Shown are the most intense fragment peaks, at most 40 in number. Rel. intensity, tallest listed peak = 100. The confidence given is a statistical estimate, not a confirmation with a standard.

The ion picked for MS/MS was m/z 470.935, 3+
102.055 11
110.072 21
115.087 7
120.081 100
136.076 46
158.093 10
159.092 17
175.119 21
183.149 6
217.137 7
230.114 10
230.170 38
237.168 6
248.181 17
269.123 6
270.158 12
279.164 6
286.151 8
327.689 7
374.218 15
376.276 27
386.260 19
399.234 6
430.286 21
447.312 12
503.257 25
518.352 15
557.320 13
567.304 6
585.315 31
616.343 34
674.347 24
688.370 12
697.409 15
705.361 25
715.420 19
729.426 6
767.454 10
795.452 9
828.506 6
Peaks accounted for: y1 +R at 175.119; y3 +QA at 374.218; y4 +E at 503.257; y5 +L at 616.343; y6 +L at 729.426; b2 +ER at 286.151; b3 +L at 399.234; b4 +W at 585.315; b6 +PL at 795.452; y1-NH3 at 158.093; b2-NH3 at 269.123; b4-H2O at 567.304; a1 at 102.055; a4 at 557.320; a6 at 767.454; W immonium at 159.092
Proposed peptide: ERLWPLLEQAR (secure)
Modifications: none; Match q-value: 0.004

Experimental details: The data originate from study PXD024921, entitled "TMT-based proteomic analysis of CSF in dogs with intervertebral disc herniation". Species of origin: Canis lupus familiaris. Sample conditions: material: cerebrospinal fluid; multiplexed groups: intervertebral disc herniation and healthy control, with pooled internal standard. Protease used: trypsin. Mass spectrometer used: Q Exactive Plus.